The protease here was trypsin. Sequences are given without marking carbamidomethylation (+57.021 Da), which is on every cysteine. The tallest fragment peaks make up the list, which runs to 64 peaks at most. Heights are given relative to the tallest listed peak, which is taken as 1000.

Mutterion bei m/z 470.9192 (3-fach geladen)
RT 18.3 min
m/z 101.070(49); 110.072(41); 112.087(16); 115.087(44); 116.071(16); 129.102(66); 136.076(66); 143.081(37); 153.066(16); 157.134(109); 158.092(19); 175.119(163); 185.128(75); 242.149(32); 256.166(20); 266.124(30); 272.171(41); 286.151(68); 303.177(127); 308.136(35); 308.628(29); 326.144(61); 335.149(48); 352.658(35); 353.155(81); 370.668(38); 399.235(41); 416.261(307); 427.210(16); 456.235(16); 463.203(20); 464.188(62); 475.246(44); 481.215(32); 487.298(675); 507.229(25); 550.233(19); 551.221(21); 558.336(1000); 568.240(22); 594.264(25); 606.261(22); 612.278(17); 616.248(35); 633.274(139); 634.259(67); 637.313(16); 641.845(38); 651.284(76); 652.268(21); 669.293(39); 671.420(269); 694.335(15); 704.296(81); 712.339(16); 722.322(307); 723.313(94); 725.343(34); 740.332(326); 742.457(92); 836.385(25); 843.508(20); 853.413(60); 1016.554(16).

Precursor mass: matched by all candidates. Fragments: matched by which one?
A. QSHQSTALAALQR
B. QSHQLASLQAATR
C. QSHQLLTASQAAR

Answer: A (QSHQSTALAALQR). b and y ions with a match: 18 for A, 4 for B and 4 for C.

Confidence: firm, 99%
Annotation:
- 101.070: a1
- 110.072: immonium H
- 112.087: immonium R-NH3
- 115.087: int. AA-CO
- 143.081: int. AA
- 157.134: int. AL-CO
- 158.092: y1-NH3
- 175.119: y1
- 185.128: int. AL
- 242.149: int. LQ
- 256.166: int. ALA
- 266.124: int. HQ
- 286.151: y2-NH3
- 303.177: y2
- 326.144: b6-H2O++
- 335.149: b6++
- 353.155: b3
- 370.668: b7++
- 399.235: y3-NH3
- 416.261: y3
- 427.210: b8++
- 463.203: b4-H2O
- 464.188: b4-NH3
- 481.215: b4
- 487.298: y4
- 550.233: b5-H2O
- 551.221: b5-NH3
- 558.336: y5
- 568.240: b5
- 641.845: y12++
- 651.284: b6-H2O
- 652.268: b6-NH3
- 669.293: b6
- 671.420: y6
- 712.339: a7
- 722.322: b7-H2O
- 723.313: b7-NH3
- 740.332: b7
- 742.457: y7
- 836.385: b8-NH3
- 843.508: y8
- 853.413: b8